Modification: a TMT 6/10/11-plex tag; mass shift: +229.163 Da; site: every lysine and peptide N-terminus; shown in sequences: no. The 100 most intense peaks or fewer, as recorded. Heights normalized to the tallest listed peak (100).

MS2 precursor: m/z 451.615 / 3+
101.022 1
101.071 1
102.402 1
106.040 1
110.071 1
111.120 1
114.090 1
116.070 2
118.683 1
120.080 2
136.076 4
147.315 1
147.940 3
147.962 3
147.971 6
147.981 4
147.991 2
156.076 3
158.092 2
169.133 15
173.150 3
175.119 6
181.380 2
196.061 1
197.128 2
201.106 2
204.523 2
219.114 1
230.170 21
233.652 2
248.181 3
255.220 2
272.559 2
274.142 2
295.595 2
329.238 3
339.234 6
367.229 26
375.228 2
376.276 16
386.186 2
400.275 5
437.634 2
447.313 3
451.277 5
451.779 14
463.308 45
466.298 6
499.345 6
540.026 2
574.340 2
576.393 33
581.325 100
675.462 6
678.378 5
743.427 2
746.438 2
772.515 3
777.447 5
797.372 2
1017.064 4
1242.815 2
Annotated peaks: 376.276: y1 | 463.308: y2 | 576.393: y3 | 675.462: y4 | 772.515: y5 | 367.229: b1 | 466.298: b2 | 233.652: b2++ | 581.325: b3 | 678.378: b4 | 777.447: b5 | 339.234: a1 | 169.133: internal-PV-CO | 197.128: internal-PV | 110.071: imm(H) | 230.170: whole tag
Possible identities: {"HVDPVISK": "confident, 99%"}
PTMs: only the fixed ones | Bond coverage: 7 of 7 | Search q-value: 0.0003 | Species: Canis lupus

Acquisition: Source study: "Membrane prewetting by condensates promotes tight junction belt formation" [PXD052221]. The material is from Canis lupus familiaris. Sample details: strain: MDCK-II. The proteins had been digested by trypsin. Analysis was carried out on Orbitrap Fusion Lumos.